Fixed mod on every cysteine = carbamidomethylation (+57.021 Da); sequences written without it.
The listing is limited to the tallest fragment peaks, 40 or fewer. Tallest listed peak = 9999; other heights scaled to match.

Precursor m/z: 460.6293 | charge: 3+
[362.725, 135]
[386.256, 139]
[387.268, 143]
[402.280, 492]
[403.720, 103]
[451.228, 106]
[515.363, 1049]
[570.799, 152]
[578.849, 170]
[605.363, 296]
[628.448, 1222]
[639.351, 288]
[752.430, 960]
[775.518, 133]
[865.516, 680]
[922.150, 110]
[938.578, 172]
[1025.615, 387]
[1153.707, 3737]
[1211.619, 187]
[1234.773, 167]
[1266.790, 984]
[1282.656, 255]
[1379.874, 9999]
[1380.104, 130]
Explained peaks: 402.280 is y3, 515.363 is y4, 628.448 is y5, 775.518 is y6, 938.578 is y7, 1025.615 is y8, 1153.707 is y9, 1266.790 is y10, 605.363 is b5, 752.430 is b6, 865.516 is b7, 1379.874 is p
Proposed sequence: LIKSYFLIVRK (prob. 99%)
Error: -2.9 ppm | Bond coverage: 8 of 10 | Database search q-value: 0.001 | Taxon: Mus musculus

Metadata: The sample originates from Mus musculus. The sample: material: kidney. The enzyme used for digestion was trypsin. The mass spectrometer was timsTOF Pro. Fragment peaks have been charge-reduced to 1+ wherever their charge could be determined.